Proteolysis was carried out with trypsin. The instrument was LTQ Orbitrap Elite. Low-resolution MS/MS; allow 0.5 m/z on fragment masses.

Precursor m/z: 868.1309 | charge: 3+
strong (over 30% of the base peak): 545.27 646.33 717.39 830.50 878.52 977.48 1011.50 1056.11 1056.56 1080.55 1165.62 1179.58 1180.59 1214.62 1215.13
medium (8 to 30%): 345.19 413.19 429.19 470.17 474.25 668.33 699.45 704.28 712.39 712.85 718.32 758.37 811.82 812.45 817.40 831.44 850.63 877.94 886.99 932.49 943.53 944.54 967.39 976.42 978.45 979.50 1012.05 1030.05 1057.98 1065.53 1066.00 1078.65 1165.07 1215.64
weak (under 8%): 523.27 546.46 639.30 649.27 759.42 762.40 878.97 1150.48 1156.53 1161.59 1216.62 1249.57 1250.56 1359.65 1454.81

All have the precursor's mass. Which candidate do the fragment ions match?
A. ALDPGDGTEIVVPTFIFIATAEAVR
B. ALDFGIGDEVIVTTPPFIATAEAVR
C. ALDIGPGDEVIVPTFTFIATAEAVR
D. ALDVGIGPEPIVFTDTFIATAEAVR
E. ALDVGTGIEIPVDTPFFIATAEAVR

The answer is C. b and y ions that find a matching peak: 9 for A, 8 for B, 16 for C, 9 for D and 9 for E.

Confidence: 99%
Peak identities: 345.19 [y3] | 413.19 [b4] | 470.17 [b5] | 474.25 [y4] | 545.27 [y5] | 546.46 [y5 iso1] | 639.30 [b13++] | 646.33 [y6] | 699.45 [y7-H2O] | 712.39 [y13++] | 717.39 [y7] | 718.32 [y7 iso1] | 762.40 [y14++] | 812.45 [y8-H2O] | 830.50 [y8] | 831.44 [y8 iso1] | 877.94 [b17-H2O++] | 886.99 [b17++] | 932.49 [y17++] | 943.53 [b18++] | 967.39 [b10] | 977.48 [y9] | 978.45 [y9 iso1] | 979.50 [b19++] | 1056.11 [b21-H2O++] | 1065.53 [b21++] | 1078.65 [y10] | 1080.55 [b11] | 1161.59 [b12-H2O] | 1165.07 [b23++] | 1179.58 [b12] | 1180.59 [b12 iso1] | 1215.13 [b24++] | 1359.65 [b14-H2O]